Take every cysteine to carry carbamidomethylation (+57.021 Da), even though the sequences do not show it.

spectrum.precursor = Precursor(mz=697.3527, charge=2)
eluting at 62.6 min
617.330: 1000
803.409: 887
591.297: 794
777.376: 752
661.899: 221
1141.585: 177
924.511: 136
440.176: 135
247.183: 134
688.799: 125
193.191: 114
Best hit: LMQAFWPGPISF (highly likely)
Modified residues: none
Chemical formula: C69H96N14O15S
Calculated mass: 1392.6900 Da
Share of listed intensity explained: 81%
Bonds covered: 3 of 11
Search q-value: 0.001
Observed mass: 1392.691 Da
Termini: one end was not made by the enzyme
Interpreted peaks:
617.330: 1000 [y6]
803.409: 887 [y7]
591.297: 794 [b5]
777.376: 752 [b6]
661.899: 221 [none]
1141.585: 177 [b10]
924.511: 136 [none]
440.176: 135 [none]
247.183: 134 [none]
688.799: 125 [none]
193.191: 114 [none]

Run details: Sample species: Staphylococcus aureus. Live cells labelled with biotinylated probes (2 µM) or DMSO, lysed in RIPA, streptavidin enrichment, on-bead trypsin digestion, C18 cleanup; nanoLC C18 60 min gradient, Orbitrap Exploris 480 DDA Top20; Proteome Discoverer 2.5. Digestion of the proteins employed trypsin. How were the ions fragmented? By CID.